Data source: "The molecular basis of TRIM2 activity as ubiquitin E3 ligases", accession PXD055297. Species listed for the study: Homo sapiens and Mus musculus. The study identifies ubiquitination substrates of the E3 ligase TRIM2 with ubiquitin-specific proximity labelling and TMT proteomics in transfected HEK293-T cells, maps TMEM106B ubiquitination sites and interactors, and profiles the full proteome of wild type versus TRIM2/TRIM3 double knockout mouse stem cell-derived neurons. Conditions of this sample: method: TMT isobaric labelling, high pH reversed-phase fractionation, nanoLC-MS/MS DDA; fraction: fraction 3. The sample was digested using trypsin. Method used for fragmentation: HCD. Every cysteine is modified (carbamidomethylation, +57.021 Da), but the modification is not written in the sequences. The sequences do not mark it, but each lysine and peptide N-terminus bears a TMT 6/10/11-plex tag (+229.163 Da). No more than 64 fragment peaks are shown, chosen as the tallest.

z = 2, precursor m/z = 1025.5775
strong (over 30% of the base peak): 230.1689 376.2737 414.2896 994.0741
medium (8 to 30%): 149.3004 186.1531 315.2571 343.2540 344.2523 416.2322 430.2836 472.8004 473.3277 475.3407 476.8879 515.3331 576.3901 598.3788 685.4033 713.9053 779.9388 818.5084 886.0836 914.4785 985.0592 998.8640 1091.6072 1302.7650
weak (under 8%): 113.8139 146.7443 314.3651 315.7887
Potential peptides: {"LATM(ox)SPIGTDLETVK": "high"}
Theoretical neutral mass: 2049.1433 Da
Explained intensity: 55%
Bonds covered: 8 of 14
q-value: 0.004
Protein match: Dystonin (Dst, Q91ZU6)
Protein positions: 6112-6126
Neutral mass: 2049.140 Da
Interpreted peaks:
230.17: intact tag
315.26: a1
343.25: b1
376.27: y1
414.29: b2
475.34: y2
515.33: b3
576.39: y3
685.40: b5-CH4SO
818.51: y5
1091.61: y8